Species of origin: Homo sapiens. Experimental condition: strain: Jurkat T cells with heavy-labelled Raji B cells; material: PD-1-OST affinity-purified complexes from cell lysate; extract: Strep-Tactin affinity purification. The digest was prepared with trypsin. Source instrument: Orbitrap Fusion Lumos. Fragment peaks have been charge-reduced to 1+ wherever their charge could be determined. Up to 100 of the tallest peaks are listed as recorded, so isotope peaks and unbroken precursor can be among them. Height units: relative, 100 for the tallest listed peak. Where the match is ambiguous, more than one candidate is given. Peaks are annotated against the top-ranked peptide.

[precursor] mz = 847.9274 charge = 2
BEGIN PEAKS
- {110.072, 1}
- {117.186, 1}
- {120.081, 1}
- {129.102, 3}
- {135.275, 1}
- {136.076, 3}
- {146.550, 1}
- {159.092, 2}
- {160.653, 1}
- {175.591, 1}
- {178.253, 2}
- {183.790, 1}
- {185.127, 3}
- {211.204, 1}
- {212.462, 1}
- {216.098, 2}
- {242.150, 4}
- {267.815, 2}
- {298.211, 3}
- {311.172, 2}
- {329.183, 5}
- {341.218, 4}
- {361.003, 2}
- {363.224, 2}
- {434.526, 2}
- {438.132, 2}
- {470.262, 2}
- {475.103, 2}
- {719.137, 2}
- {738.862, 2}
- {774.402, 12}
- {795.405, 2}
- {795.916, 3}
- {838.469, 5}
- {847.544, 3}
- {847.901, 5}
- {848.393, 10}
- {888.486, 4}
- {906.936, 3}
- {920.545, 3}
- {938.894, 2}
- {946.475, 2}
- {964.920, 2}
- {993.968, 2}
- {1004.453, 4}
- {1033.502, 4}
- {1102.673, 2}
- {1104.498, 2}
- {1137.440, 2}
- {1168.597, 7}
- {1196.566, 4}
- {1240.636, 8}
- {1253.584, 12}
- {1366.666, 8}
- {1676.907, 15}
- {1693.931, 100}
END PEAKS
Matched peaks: 363.224 -> y3 +HAK[Label:13C(6)15N(2)], 946.475 -> y7, 1033.502 -> y8 +S, 1196.566 -> y9 +Y, 1253.584 -> y10 +G, 1366.666 -> y11 +L, 329.183 -> b3 +ISQ, 738.862 -> y12-H2O(2+), 311.172 -> b3-H2O, 110.072 -> imm. H, 120.081 -> imm. F, 136.076 -> imm. Y
Ranking:
* ISQLGYSC[Carbamidomethyl]FYIHAK[Label:13C(6)15N(2)] | fairly confident, 90%
Modifications: carbamidomethylation on C8 and a heavy SILAC label on K14
Molecular formula: C72[13C]6H115N17[15N]2O21S
Share of listed intensity explained: 16%
Cleavages seen: 6 of 13
Source protein: Probable ATP-dependent RNA helicase DDX6 (DDX6, P26196)
Protein's organism: Homo sapiens
Neutral mass: 1693.840 Da
Order taken from the database: I1-Q3, C8-I11, H12-K14